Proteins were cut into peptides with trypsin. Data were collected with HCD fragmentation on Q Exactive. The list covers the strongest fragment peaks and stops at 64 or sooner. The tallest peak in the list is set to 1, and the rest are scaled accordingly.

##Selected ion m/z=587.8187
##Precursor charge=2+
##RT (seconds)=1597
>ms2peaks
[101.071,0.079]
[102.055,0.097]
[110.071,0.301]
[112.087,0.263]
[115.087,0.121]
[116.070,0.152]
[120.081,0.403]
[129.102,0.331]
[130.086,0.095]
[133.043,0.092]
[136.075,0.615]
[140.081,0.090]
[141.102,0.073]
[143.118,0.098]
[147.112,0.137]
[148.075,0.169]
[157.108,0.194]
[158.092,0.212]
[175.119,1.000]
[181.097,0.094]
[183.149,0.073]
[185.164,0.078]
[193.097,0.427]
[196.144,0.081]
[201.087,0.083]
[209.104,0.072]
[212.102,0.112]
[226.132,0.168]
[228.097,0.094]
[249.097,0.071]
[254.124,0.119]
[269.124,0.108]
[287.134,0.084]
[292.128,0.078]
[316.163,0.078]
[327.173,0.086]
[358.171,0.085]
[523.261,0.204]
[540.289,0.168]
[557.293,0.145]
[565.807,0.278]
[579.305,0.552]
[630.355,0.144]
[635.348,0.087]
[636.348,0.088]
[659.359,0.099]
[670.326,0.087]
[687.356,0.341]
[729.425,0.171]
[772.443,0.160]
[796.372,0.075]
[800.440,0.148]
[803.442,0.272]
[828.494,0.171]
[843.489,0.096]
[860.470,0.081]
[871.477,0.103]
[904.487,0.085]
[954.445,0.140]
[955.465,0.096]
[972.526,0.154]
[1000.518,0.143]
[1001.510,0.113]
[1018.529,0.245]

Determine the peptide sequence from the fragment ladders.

Converting the precursor at m/z 587.8187 (2+) to neutral mass gives 1173.623 Da.

In the y series, reading runs from the C-terminus and begins at water plus a proton (19.018):
y1 175.119: +156.101 = R
y ion 635.348: +460.229 = an unassigned stretch
y ion 803.442: +168.094 = a mass that would fit A + P
y ion 904.487: +101.045 = T
y ion 1018.529: +114.042 = N
Whole peptide (MH+) minus the last y ion: 156.10 = R

b ions, from the N-terminus, starting at a proton (1.007):
b ion 540.289: +539.282 = an unassigned stretch
b ion 687.356: +147.067 = F
b ion 800.440: +113.084 = L/I
b ion 871.477: +71.037 = A
b ion 1000.518: +129.041 = E
Gap between the last b ion and the whole peptide (MH+, less water): 156.10 = R

Together the steps give RNT(168.094 Da)FLAER, with each open stretch written as its mass. Leu and Ile weigh the same, so both are written L.

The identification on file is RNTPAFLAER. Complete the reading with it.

168.094: PA, 168.090 by calculation
Peptide mass: 1173.625 Da (calculated).

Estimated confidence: 99%
Peak labels: 102.055 is immonium E; 112.087 is immonium R-NH3; 120.081 is immonium F; 157.108 is y1-H2O; 158.092 is y1-NH3; 175.119 is y1; 201.087 is internal AE; 254.124 is b2-NH3; 287.134 is y2-NH3; 316.163 is internal PAF; 358.171 is y3-NH3; 523.261 is b5-NH3; 540.289 is b5; 579.305 is p-NH3²⁺; 635.348 is y5; 659.359 is a6; 670.326 is b6-NH3; 687.356 is b6; 772.443 is a7; 800.440 is b7; 803.442 is y7; 871.477 is b8; 904.487 is y8; 972.526 is a9; 1000.518 is b9; 1001.510 is y9-NH3; 1018.529 is y9